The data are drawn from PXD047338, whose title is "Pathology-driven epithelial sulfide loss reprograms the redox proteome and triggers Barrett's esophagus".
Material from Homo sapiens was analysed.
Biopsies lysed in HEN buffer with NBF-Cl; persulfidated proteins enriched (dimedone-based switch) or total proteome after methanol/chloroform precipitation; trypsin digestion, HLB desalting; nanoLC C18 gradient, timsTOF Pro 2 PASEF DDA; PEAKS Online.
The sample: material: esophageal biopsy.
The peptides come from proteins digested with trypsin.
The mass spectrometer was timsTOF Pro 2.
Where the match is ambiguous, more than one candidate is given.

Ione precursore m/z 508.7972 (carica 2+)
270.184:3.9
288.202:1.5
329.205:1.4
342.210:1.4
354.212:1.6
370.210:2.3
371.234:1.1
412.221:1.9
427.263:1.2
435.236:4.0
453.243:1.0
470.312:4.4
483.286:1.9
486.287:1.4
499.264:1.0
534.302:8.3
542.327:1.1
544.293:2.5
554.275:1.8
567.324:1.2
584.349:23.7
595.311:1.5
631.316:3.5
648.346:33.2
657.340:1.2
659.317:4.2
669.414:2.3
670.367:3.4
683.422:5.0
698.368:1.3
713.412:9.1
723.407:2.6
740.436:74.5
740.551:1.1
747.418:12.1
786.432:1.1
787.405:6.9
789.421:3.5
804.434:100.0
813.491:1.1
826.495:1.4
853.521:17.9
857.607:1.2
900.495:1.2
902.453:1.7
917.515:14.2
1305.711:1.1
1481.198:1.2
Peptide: VLGVNVM[+15.9949]LR
Estimated probability: 0.99
Mods: oxidation on M7
Molecular formula: C44H81N13O12S
Calculated monoisotopic mass: 1015.5848 Da
Matched intensity: 82%
Bond coverage: 7 of 8
Organism: Homo sapiens
Precursor neutral mass: 1015.580 Da
Residues whose order the peaks leave open: L8-R9
Assignments: y7 at 804.43, y7-CH4SO at 740.44, y5 at 648.35, y5-CH4SO at 584.35, y8-CH4SO at 853.52, y8 at 917.52, y6 at 747.42, y4 at 534.30, y7-NH3 at 787.41, y3 at 435.24, b3 at 270.18, y5-NH3 at 631.32, b5 at 483.29, y2 at 288.20, y8-NH3 at 900.50